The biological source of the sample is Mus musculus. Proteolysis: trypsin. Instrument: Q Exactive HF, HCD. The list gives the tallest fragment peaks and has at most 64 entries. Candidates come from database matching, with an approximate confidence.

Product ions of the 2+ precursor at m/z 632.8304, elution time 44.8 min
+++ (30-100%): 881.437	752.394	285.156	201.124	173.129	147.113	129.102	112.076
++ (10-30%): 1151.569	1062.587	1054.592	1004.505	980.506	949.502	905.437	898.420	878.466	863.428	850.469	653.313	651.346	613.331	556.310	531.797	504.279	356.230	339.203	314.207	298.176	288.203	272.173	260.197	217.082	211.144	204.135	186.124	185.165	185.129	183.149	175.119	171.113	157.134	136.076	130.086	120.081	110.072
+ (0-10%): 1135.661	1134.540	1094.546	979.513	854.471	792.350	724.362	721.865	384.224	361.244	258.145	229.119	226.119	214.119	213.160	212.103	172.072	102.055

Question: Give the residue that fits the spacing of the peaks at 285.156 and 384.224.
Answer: The gap is 99.068, which matches valine (V), residue mass 99.068.

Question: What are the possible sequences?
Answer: IGNVETFSEIR (confidence 99%)

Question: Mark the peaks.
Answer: 102.055 (immonium E), 120.081 (immonium F), 171.113 (b2), 175.119 (y1), 285.156 (b3), 288.203 (y2), 356.230 (a4), 384.224 (b4), 504.279 (y4), 651.346 (y5), 752.394 (y6), 863.428 (y7-H2O), 881.437 (y7), 980.506 (y8), 1094.546 (y9), 1134.540 (y10-NH3), 1151.569 (y10)

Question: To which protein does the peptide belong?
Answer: Toll-like receptor 2 (Tlr2, Q9QUN7), residues 156 to 166.

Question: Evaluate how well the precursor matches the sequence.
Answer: Using the theoretical m/z of 632.8302, one obtains an error of +0.3 ppm.

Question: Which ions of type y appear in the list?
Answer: y1, y2, y4, y5, y6, y7, y8, y9 and y10.

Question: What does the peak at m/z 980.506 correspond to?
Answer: m/z 980.506 = y8; the last 8 residues (VETFSEIR), charge 1+.